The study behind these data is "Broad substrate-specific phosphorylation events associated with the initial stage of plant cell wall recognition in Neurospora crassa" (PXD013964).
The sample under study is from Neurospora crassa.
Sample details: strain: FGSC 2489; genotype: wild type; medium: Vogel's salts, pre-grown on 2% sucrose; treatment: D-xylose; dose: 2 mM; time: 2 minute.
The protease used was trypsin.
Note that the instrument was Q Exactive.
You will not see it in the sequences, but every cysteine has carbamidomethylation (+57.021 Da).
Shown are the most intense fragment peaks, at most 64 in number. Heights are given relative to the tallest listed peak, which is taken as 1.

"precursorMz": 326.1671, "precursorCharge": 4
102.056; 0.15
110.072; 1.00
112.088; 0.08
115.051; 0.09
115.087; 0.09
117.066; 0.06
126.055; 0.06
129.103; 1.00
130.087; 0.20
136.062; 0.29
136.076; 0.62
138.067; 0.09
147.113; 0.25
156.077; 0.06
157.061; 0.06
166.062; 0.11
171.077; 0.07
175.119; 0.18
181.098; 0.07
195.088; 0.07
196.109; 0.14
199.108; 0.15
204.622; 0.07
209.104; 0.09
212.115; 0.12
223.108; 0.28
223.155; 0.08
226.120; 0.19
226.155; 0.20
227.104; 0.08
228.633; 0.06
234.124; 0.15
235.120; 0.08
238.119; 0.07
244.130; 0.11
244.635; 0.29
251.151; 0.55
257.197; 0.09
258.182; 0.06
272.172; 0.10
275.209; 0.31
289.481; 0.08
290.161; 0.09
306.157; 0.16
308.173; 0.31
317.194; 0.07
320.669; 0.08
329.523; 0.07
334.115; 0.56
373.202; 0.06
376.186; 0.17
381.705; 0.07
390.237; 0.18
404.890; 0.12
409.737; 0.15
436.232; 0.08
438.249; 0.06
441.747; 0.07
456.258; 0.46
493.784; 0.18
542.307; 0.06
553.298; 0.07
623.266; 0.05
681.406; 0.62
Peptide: LHGQPESYDKK, almost certain
Modifications: none | Molecular formula: C57H88N16O19 | Calculated monoisotopic mass: 1300.6412 Da | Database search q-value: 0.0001 | Protein: calcium/calmodulin-dependent protein kinase (camk-1, V5IQT6) | Measured neutral mass: 1300.639 Da | Order taken from the database: L1-H2, P5-E6
Ions assigned: y1 (147.11); y2 (275.21); y3 (390.24); y4 (553.30); y5²⁺ (320.67); y7³⁺ (289.48); b2 (251.15); b3 (308.17); b4 (436.23); y1-H2O (129.10); y1-NH3 (130.09); y2-H2O (257.20); y2-NH3 (258.18); y6-H2O²⁺ (376.19); b3-H2O (290.16); a2 (223.16); imm(E) (102.06); imm(H) (110.07); imm(Y) (136.08)